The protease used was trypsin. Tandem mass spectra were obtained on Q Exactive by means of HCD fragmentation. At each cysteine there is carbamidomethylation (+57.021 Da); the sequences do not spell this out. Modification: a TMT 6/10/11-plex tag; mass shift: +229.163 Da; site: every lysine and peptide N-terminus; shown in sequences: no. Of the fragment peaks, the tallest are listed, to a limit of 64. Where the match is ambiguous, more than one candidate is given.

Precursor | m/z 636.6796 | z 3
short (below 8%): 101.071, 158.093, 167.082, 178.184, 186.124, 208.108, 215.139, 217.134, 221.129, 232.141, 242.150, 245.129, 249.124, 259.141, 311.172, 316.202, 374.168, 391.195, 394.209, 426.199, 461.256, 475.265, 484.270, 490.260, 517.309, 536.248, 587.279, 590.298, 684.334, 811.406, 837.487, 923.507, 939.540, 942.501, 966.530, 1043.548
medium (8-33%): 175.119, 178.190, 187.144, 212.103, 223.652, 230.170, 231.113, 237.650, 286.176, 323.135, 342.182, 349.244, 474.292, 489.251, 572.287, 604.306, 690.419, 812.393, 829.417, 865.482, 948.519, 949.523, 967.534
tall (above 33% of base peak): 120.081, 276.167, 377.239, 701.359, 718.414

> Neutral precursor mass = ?
Multiplying (m/z − 1.00728) by 3 gives a neutral mass of 1907.017 Da.

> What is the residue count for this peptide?
The peptide has 14 residues.

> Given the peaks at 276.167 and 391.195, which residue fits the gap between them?
Peak-to-peak difference 115.028; matches aspartate (D), residue mass 115.027.

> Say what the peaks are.
y1 +R 175.119
y2 +T 276.167
y3 +D 391.195
y4 +V 490.260
y5 +N 604.306
y6 +P 701.359
y7 +Q 829.417
y8 +L 942.501
y9 +T 1043.548
b1 +F 377.239
b2 +P 474.292
b4 +PF 718.414
b5 +F 865.482
b6 +T 966.530
y1-NH3 158.093
y2-NH3 259.141
y3-NH3 374.168
y5-NH3 587.279
y6-NH3 684.334
y6-H2O++ 342.182
y7-H2O 811.406
y7-NH3 812.393
b6-H2O 948.519
a1 349.244
a4 690.419
a5 837.487
int(TL-CO) 187.144
int(PN) 212.103
int(TL) 215.139
int(PF-CO) 217.134
int(FT-CO) 221.129
int(FT-H2O) 231.113
int(LQ) 242.150
int(PF) 245.129
int(FT) 249.124
int(PNV) 311.172
int(PNVD) 426.199
int(PPFF) 489.251
int(PPFFT) 590.298
immonium Q 101.071
immonium F 120.081
intact tag 230.170
b6-H2O 13C 949.523

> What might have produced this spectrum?
FPPFFTLQPNVDTR, probability 99%

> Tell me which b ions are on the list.
b1, b2, b4, b5 and b6.